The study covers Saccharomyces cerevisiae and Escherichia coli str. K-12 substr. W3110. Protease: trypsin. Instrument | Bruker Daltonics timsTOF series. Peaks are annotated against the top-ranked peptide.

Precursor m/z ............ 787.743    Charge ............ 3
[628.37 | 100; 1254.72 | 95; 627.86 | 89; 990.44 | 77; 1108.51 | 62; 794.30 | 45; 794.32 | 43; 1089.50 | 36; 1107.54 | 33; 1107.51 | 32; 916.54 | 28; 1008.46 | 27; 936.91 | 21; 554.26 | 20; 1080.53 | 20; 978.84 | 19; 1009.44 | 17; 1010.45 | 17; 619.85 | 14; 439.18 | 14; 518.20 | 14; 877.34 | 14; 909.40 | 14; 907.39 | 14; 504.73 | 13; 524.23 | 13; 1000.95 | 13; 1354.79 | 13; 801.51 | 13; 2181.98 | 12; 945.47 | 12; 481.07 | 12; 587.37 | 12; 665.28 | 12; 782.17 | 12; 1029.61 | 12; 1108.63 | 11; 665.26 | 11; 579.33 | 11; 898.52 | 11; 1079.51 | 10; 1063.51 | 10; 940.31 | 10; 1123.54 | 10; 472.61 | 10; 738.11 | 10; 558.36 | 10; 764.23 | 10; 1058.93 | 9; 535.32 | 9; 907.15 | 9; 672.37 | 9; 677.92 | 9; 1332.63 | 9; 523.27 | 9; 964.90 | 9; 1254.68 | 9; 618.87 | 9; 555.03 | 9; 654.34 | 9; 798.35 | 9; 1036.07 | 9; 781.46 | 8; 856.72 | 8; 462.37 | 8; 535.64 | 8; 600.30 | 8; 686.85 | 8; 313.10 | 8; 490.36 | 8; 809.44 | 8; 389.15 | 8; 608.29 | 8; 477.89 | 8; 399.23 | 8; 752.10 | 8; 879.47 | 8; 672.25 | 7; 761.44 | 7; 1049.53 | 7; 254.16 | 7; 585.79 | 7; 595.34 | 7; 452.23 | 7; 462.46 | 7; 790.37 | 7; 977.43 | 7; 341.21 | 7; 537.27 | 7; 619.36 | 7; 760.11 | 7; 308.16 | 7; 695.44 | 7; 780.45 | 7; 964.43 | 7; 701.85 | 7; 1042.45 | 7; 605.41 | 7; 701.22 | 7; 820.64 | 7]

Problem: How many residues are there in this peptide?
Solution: 20 residues long.

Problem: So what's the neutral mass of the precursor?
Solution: First m/z − 1.00728, then × 3: 2360.207 Da.

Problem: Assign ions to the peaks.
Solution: b6-17^2 = 389.15; b8^2 = 504.73; b4 = 518.20; b9^2 = 554.26; y10^2 = 579.33; y5 = 587.37; y11-18^2 = 618.87; y11-17^2 = 619.36; y11^2 = 627.86; y11^2 iso1 = 628.37; b5 = 665.26; b6 = 794.32; y7 = 801.51; y8-18 = 898.52; b7 = 907.39; y8 = 916.54; b8-18 = 990.44; b8 = 1008.46; y9 = 1029.61; b18-18^2 = 1049.53; a9 = 1079.51; b9-18 = 1089.50; b9 = 1107.51; y11 = 1254.72; b11 = 1332.63

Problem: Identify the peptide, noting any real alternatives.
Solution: MRDDFEITVPQIDTLVEIVK
Posterior probability: 99%
Close rivals: -

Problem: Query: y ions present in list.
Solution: y5, y7, y8, y9, y10 and y11.

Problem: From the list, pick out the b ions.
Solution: b4, b5, b6, b7, b8, b9 and b11.

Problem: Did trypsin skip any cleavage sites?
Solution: Number missed: 1, directly after R2.

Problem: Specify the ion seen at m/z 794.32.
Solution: m/z: 794.32 | Ion: b6 | Description: the first 6 residues (MRDDFE), charge 1+